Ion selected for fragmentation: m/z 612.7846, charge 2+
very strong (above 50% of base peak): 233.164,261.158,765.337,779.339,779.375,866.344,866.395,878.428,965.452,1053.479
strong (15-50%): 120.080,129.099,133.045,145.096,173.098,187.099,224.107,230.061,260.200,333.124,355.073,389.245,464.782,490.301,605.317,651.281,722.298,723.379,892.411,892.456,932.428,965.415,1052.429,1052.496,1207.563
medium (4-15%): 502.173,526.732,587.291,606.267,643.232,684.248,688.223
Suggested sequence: ATC[Carbamidomethyl]LC[Propionamide]DTEIK
How sure: 90%
Lower-ranked matches: nothing close
Mods: carbamidomethylation on C3 and propionamide on C5
Chemical formula: C49H85N13O19S2
Monoisotopic mass: 1223.5526 Da
Error: +1.7 ppm
Explained intensity: 27%
Bond coverage: 7 of 9
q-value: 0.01
Measured neutral mass: 1223.555 Da
Order taken from the database: A1-T2, I9-K10
Annotation: y2 +IK (260.200); y3 +E (389.245); y4 +T (490.301); y5 +D (605.317); y6 +C[Propionamide] (779.375); y7 +L (892.456); y8 +C[Carbamidomethyl] (1052.496); y8++ (526.732); b3 +ATC[Carbamidomethyl] (333.124); a2 (145.096); imm(C(cam)) (133.045)

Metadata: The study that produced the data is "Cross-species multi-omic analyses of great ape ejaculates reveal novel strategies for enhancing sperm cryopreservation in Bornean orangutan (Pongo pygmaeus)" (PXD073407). Organisms in this study: Pan troglodytes and Pongo pygmaeus. Sample details: material: seminal plasma. Peptides were produced with trypsin as the protease. Spectra were acquired on Orbitrap Fusion.